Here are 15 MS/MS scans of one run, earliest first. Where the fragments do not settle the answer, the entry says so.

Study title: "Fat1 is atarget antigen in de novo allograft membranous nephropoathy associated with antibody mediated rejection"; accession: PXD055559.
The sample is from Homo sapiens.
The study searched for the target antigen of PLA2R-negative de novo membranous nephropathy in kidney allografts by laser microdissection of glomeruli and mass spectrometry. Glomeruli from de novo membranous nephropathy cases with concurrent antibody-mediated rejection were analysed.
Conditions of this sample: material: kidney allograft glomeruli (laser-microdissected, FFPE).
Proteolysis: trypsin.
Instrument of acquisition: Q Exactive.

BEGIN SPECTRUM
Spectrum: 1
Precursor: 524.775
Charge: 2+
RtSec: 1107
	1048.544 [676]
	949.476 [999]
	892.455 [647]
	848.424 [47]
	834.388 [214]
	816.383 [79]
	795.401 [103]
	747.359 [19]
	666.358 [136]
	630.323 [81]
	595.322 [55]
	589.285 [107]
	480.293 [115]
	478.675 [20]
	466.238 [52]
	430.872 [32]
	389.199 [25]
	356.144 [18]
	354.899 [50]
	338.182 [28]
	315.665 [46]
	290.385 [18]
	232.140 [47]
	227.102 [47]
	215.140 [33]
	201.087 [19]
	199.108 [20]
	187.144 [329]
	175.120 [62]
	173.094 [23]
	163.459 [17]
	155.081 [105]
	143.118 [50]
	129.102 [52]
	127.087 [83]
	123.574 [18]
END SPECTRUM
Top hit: VGPEADK[+14.0157]YR, 0.90
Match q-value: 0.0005
From protein: Fibrinogen gamma chain (FGG, P02679)
Measured neutral mass: 1047.535 Da
Interpreted peaks: 127.087 int. GP-28, 129.102 a2, 155.081 int. GP, 173.094 int. EA-28, 175.120 y1, 199.108 int. PE-28, 201.087 int. EA, 227.102 int. PE, 338.182 y2, 389.199 y6-18^2, 466.238 y8-18^2, 480.293 y3, 595.322 y4, 666.358 y5, 795.401 y6, 892.455 y7, 949.476 y8, 1048.544 precursor

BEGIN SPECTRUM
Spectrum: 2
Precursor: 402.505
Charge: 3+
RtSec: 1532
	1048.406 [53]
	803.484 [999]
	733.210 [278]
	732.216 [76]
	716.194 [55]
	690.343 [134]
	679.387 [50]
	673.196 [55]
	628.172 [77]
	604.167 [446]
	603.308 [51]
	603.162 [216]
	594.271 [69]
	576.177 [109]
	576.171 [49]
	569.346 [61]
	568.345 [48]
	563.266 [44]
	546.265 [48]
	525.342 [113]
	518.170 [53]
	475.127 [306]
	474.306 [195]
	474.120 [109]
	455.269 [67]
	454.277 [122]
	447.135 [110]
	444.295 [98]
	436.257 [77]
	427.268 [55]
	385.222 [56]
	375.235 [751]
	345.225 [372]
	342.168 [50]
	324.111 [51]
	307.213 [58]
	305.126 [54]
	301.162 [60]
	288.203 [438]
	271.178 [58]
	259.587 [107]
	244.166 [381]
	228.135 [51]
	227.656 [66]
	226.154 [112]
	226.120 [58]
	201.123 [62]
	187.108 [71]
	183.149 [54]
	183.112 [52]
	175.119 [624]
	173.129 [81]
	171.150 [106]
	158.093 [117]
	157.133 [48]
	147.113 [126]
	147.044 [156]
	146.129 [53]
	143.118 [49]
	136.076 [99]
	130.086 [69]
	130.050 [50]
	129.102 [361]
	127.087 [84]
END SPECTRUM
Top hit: KYEEEVSLR and an iron(III) ion in place of three protons (+52.911 Da), position not fixed by the fragments, 0.90
Measured neutral mass: 1204.493 Da
Interpreted peaks: 136.076 Y immonium, 158.093 y1-17, 175.119 y1, 271.178 y2-17, 288.203 y2, 375.235 y3, 474.120 b3, 474.306 y4, 603.162 b4

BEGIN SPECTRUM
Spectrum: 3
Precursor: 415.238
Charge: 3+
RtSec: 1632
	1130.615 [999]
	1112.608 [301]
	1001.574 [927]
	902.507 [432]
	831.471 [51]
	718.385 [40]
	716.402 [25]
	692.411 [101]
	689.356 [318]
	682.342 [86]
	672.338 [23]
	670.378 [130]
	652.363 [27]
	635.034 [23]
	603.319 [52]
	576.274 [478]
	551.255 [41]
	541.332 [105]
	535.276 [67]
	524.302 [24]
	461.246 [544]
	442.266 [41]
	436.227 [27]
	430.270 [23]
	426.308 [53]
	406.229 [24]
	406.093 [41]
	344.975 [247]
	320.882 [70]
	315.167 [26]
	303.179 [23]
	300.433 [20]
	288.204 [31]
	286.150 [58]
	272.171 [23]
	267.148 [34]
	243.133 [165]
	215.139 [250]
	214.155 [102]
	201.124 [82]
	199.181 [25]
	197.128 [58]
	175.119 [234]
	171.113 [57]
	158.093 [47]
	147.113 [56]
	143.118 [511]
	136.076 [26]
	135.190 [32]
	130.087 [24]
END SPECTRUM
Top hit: IEVAK[+14.0157]LDGTQR, 0.90
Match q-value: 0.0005
From protein: Nidogen-1 (NID1, P14543)
Measured neutral mass: 1242.692 Da
Interpreted peaks: 143.118 int. VA-28, 158.093 y1-17, 171.113 int. VA, 175.119 y1, 214.155 int. AK[+14.0157], 215.139 a2, 243.133 b2, 286.150 y2-17, 303.179 y2, 426.308 int. VAK[+14.0157]L, 442.266 int. EVAK[+14.0157], 461.246 y4, 576.274 y5, 672.338 y6-17, 689.356 y6, 831.471 y7, 902.507 y8, 1001.574 y9, 1112.608 y10-18, 1130.615 y10

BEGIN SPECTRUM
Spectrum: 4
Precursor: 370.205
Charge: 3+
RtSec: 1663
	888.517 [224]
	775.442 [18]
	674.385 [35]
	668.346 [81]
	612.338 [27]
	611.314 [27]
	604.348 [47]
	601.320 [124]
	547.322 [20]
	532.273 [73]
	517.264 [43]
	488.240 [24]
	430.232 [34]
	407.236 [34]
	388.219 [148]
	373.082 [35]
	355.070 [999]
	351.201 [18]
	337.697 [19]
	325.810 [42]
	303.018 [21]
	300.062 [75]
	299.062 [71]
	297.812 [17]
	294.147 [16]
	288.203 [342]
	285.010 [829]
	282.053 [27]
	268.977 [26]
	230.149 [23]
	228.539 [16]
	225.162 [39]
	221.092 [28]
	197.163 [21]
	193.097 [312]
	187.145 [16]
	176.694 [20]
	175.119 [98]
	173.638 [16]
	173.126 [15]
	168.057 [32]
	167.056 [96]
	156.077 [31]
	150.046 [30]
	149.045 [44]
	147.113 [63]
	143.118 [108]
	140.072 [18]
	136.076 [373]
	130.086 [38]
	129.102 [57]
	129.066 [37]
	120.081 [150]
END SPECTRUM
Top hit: GYLTK[+14.0157]EDLR, 0.90
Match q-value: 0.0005
From protein: Protein S100-A10 (S100A10, P60903)
Measured neutral mass: 1107.593 Da
Interpreted peaks: 136.076 Y immonium, 175.119 y1, 193.097 a2, 221.092 b2, 288.203 y2, 337.697 y5^2, 351.201 y8^3, 388.219 y6^2, 532.273 y4, 674.385 y5, 888.517 y7

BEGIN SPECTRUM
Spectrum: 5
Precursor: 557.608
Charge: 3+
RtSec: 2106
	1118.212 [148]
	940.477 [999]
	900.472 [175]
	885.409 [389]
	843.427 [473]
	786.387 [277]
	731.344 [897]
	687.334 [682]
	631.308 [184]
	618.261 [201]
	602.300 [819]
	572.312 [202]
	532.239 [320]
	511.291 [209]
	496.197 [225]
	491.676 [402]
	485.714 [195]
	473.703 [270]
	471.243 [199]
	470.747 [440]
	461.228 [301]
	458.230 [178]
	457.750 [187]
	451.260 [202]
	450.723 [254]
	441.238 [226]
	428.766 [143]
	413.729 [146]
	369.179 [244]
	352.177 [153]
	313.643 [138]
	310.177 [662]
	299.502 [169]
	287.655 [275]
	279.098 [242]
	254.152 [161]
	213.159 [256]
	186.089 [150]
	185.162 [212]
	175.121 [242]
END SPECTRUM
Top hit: no confident match
Measured neutral mass: 1669.802 Da

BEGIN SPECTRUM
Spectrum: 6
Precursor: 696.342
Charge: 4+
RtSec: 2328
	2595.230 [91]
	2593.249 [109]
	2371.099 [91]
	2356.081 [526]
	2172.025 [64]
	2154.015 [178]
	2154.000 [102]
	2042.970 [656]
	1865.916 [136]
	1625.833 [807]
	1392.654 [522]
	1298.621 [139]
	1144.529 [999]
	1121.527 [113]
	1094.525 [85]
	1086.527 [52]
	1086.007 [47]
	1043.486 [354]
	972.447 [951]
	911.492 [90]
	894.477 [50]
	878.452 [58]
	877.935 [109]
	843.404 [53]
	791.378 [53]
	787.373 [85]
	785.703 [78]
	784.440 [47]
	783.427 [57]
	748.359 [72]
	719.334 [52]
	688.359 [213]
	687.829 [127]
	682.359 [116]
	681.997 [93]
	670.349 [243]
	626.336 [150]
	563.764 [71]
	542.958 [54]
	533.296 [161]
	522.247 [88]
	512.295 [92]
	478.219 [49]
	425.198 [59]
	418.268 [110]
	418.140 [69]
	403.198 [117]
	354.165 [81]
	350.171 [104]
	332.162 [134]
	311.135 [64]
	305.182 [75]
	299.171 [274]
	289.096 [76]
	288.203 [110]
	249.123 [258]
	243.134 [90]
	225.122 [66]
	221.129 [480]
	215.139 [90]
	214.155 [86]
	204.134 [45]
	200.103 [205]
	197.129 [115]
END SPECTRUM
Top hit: VAQLEAQC[+57.0215]QEPC[+57.0215]K[+14.0157]DTVQIHDITGK, 0.70 or VAQLEAQC[+57.0215]QEPC[+57.0215]KD[+14.0157]TVQIHDITGK, 0.10
From protein: Fibrinogen gamma chain (FGG, P02679)
Measured neutral mass: 2781.339 Da
Interpreted peaks, taking the likeliest candidate: 204.134 y2, 299.171 b3, 305.182 y3, 418.140 int. C[+57.0215]QE, 418.268 y4, 533.296 y5, 670.349 y6, 783.427 y7, 877.935 y15^2, 894.477 y8-17, 911.492 y8, 1086.007 y18^2, 1121.527 y19^2, 1625.833 y14, 1865.916 y16-17, 2042.970 y17, 2154.000 y18-17, 2371.099 y20, 2595.230 y22-17

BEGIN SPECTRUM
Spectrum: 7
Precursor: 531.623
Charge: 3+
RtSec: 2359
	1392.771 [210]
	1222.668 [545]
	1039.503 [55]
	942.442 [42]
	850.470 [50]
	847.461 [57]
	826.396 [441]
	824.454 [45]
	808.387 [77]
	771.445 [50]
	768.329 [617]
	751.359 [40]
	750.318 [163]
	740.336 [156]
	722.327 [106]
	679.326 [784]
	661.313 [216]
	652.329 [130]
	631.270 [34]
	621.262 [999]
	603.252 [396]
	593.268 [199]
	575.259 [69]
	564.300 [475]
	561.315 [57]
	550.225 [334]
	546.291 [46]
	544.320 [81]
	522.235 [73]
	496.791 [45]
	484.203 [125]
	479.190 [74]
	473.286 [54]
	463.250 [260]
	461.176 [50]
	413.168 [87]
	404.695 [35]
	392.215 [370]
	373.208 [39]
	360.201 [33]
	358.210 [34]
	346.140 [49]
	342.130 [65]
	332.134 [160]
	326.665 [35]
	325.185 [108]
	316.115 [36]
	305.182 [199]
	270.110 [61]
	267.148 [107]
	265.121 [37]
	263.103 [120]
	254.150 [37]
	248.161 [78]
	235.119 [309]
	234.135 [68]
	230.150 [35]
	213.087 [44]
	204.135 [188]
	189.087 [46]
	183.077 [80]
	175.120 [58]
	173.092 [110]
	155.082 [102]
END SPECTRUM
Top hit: EAGITEK[+14.0157]VVFEQTK, 0.40
Measured neutral mass: 1591.847 Da
Interpreted peaks: 173.092 a2, 183.077 b2-18, 230.150 y2-18, 248.161 y2, 326.665 y5^2, 358.210 y3-18, 496.791 y8^2, 561.315 y9^2, 652.329 y5, 824.454 b8-18, 850.470 y7, 1222.668 y10, 1392.771 y12

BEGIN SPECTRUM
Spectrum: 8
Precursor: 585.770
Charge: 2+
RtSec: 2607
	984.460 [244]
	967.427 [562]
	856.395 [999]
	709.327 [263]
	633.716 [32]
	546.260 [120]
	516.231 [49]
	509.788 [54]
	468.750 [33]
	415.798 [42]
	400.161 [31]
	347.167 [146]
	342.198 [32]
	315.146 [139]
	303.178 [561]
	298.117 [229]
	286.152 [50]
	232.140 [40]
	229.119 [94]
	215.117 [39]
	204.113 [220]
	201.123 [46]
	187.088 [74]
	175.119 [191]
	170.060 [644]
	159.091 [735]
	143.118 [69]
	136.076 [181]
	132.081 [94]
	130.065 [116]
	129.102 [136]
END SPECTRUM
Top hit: WQFYQN[+0.9840]QR, 0.98
From protein: Keratin, type II cuticular Hb5 (KRT85, P78386)
Measured neutral mass: 1169.525 Da
Interpreted peaks: 136.076 Y immonium, 159.091 W immonium, 175.119 y1, 286.152 y2-17, 298.117 b2-17, 303.178 y2, 315.146 b2, 546.260 y4, 709.327 y5, 856.395 y6, 967.427 y7-17, 984.460 y7

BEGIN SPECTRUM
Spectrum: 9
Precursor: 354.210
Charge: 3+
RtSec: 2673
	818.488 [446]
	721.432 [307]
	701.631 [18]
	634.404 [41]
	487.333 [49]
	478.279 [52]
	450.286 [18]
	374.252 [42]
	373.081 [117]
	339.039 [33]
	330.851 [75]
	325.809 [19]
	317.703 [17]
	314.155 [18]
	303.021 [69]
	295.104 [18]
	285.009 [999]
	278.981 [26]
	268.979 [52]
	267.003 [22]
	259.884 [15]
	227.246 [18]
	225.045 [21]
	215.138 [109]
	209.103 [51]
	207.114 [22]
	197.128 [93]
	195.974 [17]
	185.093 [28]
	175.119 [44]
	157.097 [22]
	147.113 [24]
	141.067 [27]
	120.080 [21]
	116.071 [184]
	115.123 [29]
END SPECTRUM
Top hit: ELPSFLGK[+14.0157]R, 0.85
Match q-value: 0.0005
From protein: Protein S100-A4 (S100A4, P26447)
Measured neutral mass: 1059.608 Da
Interpreted peaks: 120.080 F immonium, 175.119 y1, 215.138 a2, 317.703 y5^2, 374.252 y3, 487.333 y4, 634.404 y5, 721.432 y6, 818.488 y7

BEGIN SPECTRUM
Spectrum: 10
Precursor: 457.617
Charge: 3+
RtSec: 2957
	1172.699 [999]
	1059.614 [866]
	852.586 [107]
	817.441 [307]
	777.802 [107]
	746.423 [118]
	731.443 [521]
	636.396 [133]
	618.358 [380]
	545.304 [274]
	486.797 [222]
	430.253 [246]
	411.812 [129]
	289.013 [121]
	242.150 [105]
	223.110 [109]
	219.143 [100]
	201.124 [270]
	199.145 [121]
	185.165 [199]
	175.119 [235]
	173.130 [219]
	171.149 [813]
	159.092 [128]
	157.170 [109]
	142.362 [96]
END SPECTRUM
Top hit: VVISLQLTAEK[+14.0157]R, 0.70 or VVISLQLTAE[+14.0157]KR, 0.15
From protein: Peroxiredoxin-6 (PRDX6, P30041)
Measured neutral mass: 1369.829 Da
Interpreted peaks, taking the likeliest candidate: 171.149 a2, 173.130 int. IS-28, 175.119 y1, 199.145 b2, 201.124 int. IS, 242.150 int. LQ, 430.253 y7^2, 486.797 y8^2, 618.358 y5, 636.396 y11^2, 731.443 y6, 1059.614 y9, 1172.699 y10

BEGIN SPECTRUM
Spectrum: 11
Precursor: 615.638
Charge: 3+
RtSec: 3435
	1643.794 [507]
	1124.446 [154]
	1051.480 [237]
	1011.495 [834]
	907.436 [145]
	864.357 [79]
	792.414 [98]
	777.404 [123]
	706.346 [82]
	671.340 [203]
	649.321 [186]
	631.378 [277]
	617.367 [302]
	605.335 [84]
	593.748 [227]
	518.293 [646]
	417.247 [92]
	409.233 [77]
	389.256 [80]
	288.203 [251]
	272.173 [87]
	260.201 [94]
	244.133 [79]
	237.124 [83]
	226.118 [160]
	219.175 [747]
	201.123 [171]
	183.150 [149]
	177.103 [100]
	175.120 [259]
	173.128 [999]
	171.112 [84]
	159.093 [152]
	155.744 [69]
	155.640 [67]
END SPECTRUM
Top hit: K[+14.0157]VFLDC[+57.0215]C[+57.0215]NYITELR, 0.85
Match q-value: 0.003
From protein: Complement C3 (C3, P01024)
Measured neutral mass: 1843.892 Da
Interpreted peaks: 175.120 y1, 288.203 y2, 389.256 b3, 417.247 y3, 518.293 y4, 617.367 b5, 631.378 y5, 777.404 b6, 1051.480 b8

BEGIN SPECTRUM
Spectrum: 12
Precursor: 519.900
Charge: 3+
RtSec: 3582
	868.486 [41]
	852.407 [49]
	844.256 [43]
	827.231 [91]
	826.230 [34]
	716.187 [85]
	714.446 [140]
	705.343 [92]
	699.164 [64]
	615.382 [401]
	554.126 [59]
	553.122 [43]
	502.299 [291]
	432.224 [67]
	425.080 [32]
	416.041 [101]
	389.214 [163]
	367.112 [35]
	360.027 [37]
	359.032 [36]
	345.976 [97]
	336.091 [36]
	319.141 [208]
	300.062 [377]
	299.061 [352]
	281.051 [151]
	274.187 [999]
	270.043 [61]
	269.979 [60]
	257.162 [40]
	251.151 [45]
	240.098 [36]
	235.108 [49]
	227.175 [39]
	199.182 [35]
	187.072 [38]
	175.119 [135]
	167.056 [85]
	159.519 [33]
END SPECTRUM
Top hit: QNQEYQVLLDVR with an iron(III) ion in place of three protons (+52.911 Da); the site is not settled, 0.90
Measured neutral mass: 1556.678 Da
Interpreted peaks: 175.119 y1, 199.182 int. LL-28, 227.175 int. LL, 257.162 y2-17, 274.187 y2, 389.214 y3, 502.299 y4, 553.122 b4, 615.382 y5, 699.164 b5-17, 714.446 y6, 716.187 b5, 826.230 b6-18

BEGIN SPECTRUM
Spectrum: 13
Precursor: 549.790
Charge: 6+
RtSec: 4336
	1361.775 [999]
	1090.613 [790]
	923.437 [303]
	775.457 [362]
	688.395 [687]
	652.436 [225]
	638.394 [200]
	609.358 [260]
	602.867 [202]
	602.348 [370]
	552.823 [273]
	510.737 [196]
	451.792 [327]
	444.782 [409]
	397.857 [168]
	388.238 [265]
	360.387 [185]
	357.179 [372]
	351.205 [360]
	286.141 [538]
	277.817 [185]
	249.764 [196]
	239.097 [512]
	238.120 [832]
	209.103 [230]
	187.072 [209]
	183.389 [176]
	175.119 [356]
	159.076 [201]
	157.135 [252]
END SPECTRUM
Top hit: unassigned
Measured neutral mass: 3292.696 Da

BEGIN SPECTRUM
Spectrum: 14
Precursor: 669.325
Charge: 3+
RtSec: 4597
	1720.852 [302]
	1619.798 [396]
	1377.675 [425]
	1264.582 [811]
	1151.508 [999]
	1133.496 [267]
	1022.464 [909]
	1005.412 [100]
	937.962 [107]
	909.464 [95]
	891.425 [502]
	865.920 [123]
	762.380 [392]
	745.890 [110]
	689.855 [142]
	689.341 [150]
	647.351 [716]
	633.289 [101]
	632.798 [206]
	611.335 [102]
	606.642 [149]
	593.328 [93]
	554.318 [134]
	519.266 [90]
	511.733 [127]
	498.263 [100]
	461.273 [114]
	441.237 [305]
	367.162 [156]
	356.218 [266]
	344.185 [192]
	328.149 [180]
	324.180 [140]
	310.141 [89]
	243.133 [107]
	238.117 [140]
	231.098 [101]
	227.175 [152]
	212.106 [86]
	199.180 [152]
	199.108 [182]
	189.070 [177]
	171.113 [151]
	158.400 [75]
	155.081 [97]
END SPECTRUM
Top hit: none found
Measured neutral mass: 2004.953 Da

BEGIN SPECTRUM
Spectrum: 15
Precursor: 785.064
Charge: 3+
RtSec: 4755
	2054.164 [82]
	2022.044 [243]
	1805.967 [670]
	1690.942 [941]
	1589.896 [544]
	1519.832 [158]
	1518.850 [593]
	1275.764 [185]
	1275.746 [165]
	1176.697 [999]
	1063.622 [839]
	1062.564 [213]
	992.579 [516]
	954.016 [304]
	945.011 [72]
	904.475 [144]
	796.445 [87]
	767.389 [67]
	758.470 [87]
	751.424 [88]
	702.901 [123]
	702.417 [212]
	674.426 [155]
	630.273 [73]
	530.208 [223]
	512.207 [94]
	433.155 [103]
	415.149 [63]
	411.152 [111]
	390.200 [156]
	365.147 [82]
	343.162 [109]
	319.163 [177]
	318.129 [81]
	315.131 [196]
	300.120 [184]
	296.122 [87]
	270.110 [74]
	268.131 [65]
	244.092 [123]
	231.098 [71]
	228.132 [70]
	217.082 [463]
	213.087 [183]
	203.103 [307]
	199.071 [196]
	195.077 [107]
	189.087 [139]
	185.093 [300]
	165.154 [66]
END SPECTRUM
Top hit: ETTDTDTADQVIASFK[+28.0313]VLAGDK, 0.85
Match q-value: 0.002
From protein: Alpha-actinin-4 (ACTN4, O43707)
Measured neutral mass: 2352.170 Da
Interpreted peaks: 189.087 int. TD-28, 199.071 int. TD-18, 203.103 a2, 213.087 b2-18, 217.082 int. TD, 231.098 b2, 244.092 int. DQ, 300.120 int. TTD-18, 315.131 int. ADQ, 318.129 int. TTD, 319.163 y3, 343.162 int. DQV, 390.200 y4, 433.155 int. TDTD, 530.208 b5-18, 702.417 y13^2, 751.424 y14-17^2, 758.470 y7, 945.011 y18-18^2, 954.016 y18^2, 992.579 y9, 1063.622 y10, 1176.697 y11, 1275.764 y12, 1518.850 y14, 1589.896 y15, 1690.942 y16, 1805.967 y17, 2022.044 y19